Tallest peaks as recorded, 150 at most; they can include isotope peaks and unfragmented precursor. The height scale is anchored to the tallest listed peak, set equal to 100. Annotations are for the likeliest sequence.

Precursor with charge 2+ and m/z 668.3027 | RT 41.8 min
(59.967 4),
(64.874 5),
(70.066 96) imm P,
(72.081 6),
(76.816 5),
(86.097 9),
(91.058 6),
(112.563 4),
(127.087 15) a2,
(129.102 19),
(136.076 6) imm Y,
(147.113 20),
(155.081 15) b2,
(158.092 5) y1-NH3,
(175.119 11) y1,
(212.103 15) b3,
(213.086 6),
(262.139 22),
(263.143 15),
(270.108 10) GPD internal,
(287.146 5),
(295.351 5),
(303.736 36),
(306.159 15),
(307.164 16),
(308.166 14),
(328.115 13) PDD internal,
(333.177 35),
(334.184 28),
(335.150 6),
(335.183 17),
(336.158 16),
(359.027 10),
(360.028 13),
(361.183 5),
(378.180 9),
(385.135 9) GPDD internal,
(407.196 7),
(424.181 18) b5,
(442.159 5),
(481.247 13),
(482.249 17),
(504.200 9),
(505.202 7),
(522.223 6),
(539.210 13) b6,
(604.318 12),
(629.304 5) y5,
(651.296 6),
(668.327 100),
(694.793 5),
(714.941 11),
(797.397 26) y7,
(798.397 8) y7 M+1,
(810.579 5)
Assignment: PGGPDDPAGYYAR (secure, 99%)
Theoretical neutral mass: 1334.5891 Da | Cleavages seen: 6 of 12 | From protein: NAD metabolism ATPase/kinase (nadR, A0A3F3H6I5) | Protein positions: 340-352 | Species: Fructobacillus tropaeoli | Neutral mass: 1334.591 Da | Order not fixed by the main ion series: P1-G2, P4-D5, P7-A8, G9-A12

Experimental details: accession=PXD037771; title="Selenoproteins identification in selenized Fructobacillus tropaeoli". In terms of species, the sample is from Fructobacillus tropaeoli. Recorded for this sample: strain: CRL 2034; material: cell-free extract; medium: MRSf; time: 24 h growth; extract: size-exclusion chromatography selenium peak fraction, trypsin digest. Proteolysis: trypsin. Spectra were acquired by HCD fragmentation; the instrument was Q Exactive HF.